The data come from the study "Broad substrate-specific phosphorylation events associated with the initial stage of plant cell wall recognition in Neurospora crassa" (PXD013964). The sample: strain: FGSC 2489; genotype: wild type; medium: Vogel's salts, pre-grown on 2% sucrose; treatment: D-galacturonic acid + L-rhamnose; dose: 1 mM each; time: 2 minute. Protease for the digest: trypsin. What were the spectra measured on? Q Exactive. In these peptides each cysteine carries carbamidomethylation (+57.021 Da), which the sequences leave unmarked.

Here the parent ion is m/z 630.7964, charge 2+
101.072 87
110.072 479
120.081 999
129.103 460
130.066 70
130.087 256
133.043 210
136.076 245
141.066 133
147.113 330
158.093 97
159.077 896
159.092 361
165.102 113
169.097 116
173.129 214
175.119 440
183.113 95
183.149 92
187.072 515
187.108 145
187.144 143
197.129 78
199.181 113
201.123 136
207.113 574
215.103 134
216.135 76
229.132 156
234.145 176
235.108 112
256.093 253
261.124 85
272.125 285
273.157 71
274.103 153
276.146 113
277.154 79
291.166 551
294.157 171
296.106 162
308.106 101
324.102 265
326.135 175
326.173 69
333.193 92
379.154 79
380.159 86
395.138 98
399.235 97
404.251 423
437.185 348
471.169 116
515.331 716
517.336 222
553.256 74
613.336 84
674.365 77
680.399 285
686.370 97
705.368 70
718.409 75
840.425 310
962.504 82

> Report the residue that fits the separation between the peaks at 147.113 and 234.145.
The spacing of 87.032 matches serine (S), whose residue mass is 87.032.

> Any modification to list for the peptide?
No, there is none to report.

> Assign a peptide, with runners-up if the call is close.
DASFCYLIGSK
Certainty: almost certain, 99%

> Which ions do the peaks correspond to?
120.081 -> F immonium | 129.103 -> y1-H2O | 130.087 -> y1-NH3 | 133.043 -> C(cam) immonium | 136.076 -> Y immonium | 147.113 -> y1 | 159.077 -> a2 | 187.072 -> b2 | 207.113 -> int(SF-CO) | 216.135 -> y2-H2O | 234.145 -> y2 | 235.108 -> int(SF) | 256.093 -> b3-H2O | 273.157 -> y3-H2O | 274.103 -> b3 | 277.154 -> int(YL) | 291.166 -> y3 | 296.106 -> int(CY-CO) | 308.106 -> int(FC) | 324.102 -> int(CY) | 395.138 -> int(SFC) | 404.251 -> y4 | 437.185 -> int(CYL) | 471.169 -> int(FCY) | 517.336 -> y5 | 680.399 -> y6 | 840.425 -> y7

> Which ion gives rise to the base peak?
m/z 120.081 corresponds to F immonium, i.e. the immonium ion of phenylalanine.